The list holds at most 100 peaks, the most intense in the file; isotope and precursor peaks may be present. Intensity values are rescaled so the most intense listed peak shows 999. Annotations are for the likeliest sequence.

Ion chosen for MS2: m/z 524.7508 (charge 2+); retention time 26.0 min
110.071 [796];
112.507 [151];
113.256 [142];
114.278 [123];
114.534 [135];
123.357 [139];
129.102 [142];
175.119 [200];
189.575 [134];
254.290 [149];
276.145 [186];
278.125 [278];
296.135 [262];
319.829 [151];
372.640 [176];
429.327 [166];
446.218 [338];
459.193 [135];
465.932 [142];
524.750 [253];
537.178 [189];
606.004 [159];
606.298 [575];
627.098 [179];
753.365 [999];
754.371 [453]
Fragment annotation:
m/z 753.365: y6
m/z 110.071: imm H
m/z 606.298: y5
m/z 754.371: y6 iso1
m/z 278.125: b3-H2O
m/z 296.135: b3
m/z 524.750: prec^2
m/z 175.119: y1
Top candidate: ASHFSSWAR
Est. probability: 90%
Runners-up: none
Molecular formula: C47H65N15O13
Error: -1.5 ppm
Intensity explained: 57%
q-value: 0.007
Stretches of unproven order: A1-H3, S5-A8

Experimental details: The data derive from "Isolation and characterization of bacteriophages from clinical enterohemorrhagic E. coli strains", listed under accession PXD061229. Conditions of this sample: organism: Escherichia phage; strain: phi315; material: CsCl-purified phage particles; shiga toxin gene: absent. The digest was prepared with trypsin. Acquisition: HCD on Orbitrap Fusion Lumos.